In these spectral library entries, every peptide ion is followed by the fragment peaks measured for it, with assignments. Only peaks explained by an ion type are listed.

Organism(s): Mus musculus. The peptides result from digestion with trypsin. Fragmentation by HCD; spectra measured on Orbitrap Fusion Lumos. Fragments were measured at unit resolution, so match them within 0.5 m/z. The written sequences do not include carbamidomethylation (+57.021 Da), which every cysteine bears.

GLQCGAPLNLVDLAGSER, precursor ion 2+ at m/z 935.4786
m/z 143.2; y 23; ann a(2)
m/z 171.2; y 37; ann b(2)
m/z 175.1; y 28; ann y(1)
m/z 271.3; y 18; ann a(3)
m/z 299.1; y 37; ann b(3)
m/z 431.2; y 40; ann a(4) or y(4)-17
m/z 448.2; y 57; ann y(4)
m/z 459.2; y 39; ann b(4)
m/z 519.2; y 32; ann y(5)
m/z 559.3; y 21; ann a(6)
m/z 569.2; y 23; ann b(6)-18
m/z 587.2; y 35; ann b(6)
m/z 588.3; y 17; ann b(6) M+1
m/z 632.3; y 100; ann y(6)
m/z 633.4; y 37; ann y(6) M+1
m/z 642.2; y 22; ann y(12)(2+)
m/z 747.3; y 87; ann y(7)
m/z 748.3; y 30; ann y(7) M+1
m/z 846.3; y 76; ann y(8)
m/z 847.4; y 17; ann y(8) M+1
m/z 959.5; y 28; ann y(9)
m/z 1283.6; y 100; ann y(12)
m/z 1284.6; y 46; ann y(12) M+1
Confidence: 99%

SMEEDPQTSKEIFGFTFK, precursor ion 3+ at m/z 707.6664
m/z 120.1; y 18; ann immonium F
m/z 129.1; y 12; ann y(1)-18
m/z 147.1; y 24; ann y(1)
m/z 191.1; y 61; ann a(2)
m/z 219.1; y 29; ann b(2)
m/z 294.1; y 9; ann y(2)
m/z 348.1; y 11; ann b(3)
m/z 395.2; y 8; ann y(3)
m/z 477.2; y 16; ann b(4)
m/z 599.3; y 12; ann y(5)
m/z 701.8; y 20; ann p-18(3+)
m/z 746.5; y 13; ann y(6)
m/z 765.6; y 100; ann y(13)(2+)
m/z 823.1; y 22; ann y(14)(2+)
m/z 887.7; y 30; ann y(15)(2+)
m/z 952.1; y 45; ann y(16)(2+)
Confidence: 99%

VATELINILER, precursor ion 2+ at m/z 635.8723
m/z 143.1; y 24; ann a(2)
m/z 171.1; y 36; ann b(2)
m/z 175.1; y 17; ann y(1)
m/z 254.1; y 10; ann b(3)-18
m/z 272.2; y 15; ann b(3)
m/z 304.1; y 13; ann y(2)
m/z 373.1; y 6; ann a(4)
m/z 383.2; y 12; ann b(4)-18
m/z 401.2; y 12; ann b(4)
m/z 417.2; y 21; ann y(3)
m/z 486.2; y 11; ann a(5)
m/z 496.3; y 11; ann b(5)-18
m/z 514.3; y 11; ann b(5)
m/z 530.2; y 18; ann y(4)
m/z 599.4; y 9; ann a(6)
m/z 626.7; y 15; ann p-18(2+)
m/z 644.3; y 81; ann y(5)
m/z 645.3; y 27; ann y(5) M+1
m/z 757.4; y 100; ann y(6)
m/z 758.4; y 38; ann y(6) M+1
m/z 870.5; y 85; ann y(7)
m/z 871.5; y 32; ann y(7) M+1
m/z 999.5; y 21; ann y(8)
m/z 1000.5; y 10; ann y(8) M+1
m/z 1100.6; y 9; ann y(9)
Confidence: 99%

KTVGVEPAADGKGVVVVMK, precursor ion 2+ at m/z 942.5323
m/z 129.1; y 50; ann y(1)-18
m/z 147.0; y 40; ann y(1)
m/z 278.2; y 47; ann y(2)
m/z 329.2; y 41; ann b(3)
m/z 359.1; y 34; ann y(3)-18
m/z 377.3; y 39; ann y(3)
m/z 476.3; y 28; ann y(4)
m/z 485.3; y 66; ann b(5)
m/z 486.2; y 22; ann b(5) M+1
m/z 575.3; y 25; ann y(5)
m/z 596.3; y 27; ann b(6)-18
m/z 614.3; y 99; ann b(6)
m/z 636.0; y 34; ann y(13)(2+)
m/z 700.7; y 19; ann y(14)(2+)
m/z 705.1; y 47; ann b(15)(2+)
m/z 731.3; y 57; ann y(7)
m/z 732.3; y 29; ann y(7) M+1
m/z 754.5; y 38; ann b(16)(2+) or a(8)
m/z 778.5; y 17; ann y(16)(2+)
m/z 804.1; y 43; ann b(17)(2+)
m/z 828.3; y 100; ann y(17)(2+)
m/z 853.5; y 21; ann b(9)
m/z 869.5; y 29; ann b(18)(2+) or y(18)-18(2+)
m/z 916.5; y 38; ann y(9)
m/z 968.4; y 26; ann b(10)
m/z 1270.7; y 35; ann y(13)
Confidence: 99%

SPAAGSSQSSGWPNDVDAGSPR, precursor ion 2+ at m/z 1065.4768
m/z 157.0; y 17; ann a(2) or y(1)-18
m/z 175.2; y 18; ann y(1)
m/z 185.0; y 30; ann b(2)
m/z 238.1; y 22; ann b(3)-18
m/z 255.2; y 12; ann y(2)-17
m/z 256.1; y 51; ann b(3)
m/z 272.1; y 41; ann y(2)
m/z 299.1; y 19; ann a(4)
m/z 309.2; y 13; ann b(4)-18
m/z 327.1; y 29; ann b(4)
m/z 359.2; y 12; ann y(3)
m/z 366.2; y 10; ann b(5)-18
m/z 384.1; y 16; ann b(5)
m/z 416.2; y 28; ann y(4)
m/z 453.2; y 29; ann b(6)-18
m/z 487.2; y 81; ann y(5)
m/z 488.2; y 12; ann y(5) M+1
m/z 602.2; y 36; ann y(6)
m/z 668.2; y 14; ann b(8)-18
m/z 670.4; y 11; ann y(13)-18(2+)
m/z 686.3; y 29; ann b(8)
m/z 701.3; y 53; ann y(7)
m/z 702.4; y 13; ann y(7) M+1
m/z 773.2; y 17; ann b(9)
m/z 816.3; y 22; ann y(8)
m/z 899.4; y 15; ann b(11)-18
m/z 930.4; y 10; ann y(9)
m/z 1027.4; y 100; ann y(10)
m/z 1028.4; y 31; ann y(10) M+1
m/z 1659.7; y 12; ann y(16)
Confidence: 99%